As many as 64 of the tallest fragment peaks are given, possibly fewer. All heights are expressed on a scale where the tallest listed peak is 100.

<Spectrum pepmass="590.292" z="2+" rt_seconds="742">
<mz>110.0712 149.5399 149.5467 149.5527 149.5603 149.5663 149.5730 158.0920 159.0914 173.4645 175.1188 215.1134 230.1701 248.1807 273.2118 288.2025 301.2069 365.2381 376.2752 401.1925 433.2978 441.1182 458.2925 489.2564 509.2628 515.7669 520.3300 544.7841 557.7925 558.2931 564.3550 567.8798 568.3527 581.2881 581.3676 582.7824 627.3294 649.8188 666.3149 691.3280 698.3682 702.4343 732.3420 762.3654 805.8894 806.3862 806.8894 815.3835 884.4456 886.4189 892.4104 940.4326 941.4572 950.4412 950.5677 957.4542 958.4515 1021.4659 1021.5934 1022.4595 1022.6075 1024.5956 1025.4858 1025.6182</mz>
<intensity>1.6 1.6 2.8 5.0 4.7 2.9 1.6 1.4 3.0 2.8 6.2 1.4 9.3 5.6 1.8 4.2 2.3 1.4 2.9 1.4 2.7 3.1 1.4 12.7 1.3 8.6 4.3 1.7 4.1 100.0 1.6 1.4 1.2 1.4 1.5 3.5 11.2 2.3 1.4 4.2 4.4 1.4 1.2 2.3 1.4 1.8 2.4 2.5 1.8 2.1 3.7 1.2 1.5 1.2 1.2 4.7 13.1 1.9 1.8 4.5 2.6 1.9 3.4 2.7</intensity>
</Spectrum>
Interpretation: [TMT6plex]-AM[Oxidation]QDAWGR
Confidence in the match: 0.99
PTMs: a TMT 6/10/11-plex tag on the N-terminus and oxidation on M2
Molecular formula: C47[13C]4H79N14[15N]O15S
Theoretical neutral mass: 1178.5705 Da
Bond coverage: 5 of 7
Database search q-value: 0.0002
Protein: Uncharacterized protein (CTHT_0070440, G0SHL3)
Protein positions: 272-279
Measured neutral mass: 1178.569 Da
Stretches of unproven order: Q3-D4, W6-G7
Explained peaks:
y1: 175.1188
y4: 489.2564
y6: 732.3420
b1: 301.2069
b4: 691.3280
b5: 762.3654
y1-17: 158.0920
y2-17: 215.1134
y3-17: 401.1925
y7-64: 815.3835
b3-18: 558.2931
b4-64: 627.3294
b5-64: 698.3682
b6-64: 884.4456
a1: 273.2118
precursor-18^2: 581.2881
W immonium: 159.0914
intact tag: 230.1701

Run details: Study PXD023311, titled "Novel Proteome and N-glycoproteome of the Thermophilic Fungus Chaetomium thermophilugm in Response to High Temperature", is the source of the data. organism=Thermochaetoides thermophila. Experimental condition: strain: CGMCC 3.17990; material: mycelium; medium: CCM medium; time: 3 days growth; temperature: 30, 50 and 55 °C mixed in one TMT set; fraction: 15. Proteolysis was carried out with trypsin. Instrument: Q Exactive Plus; fragmentation: HCD.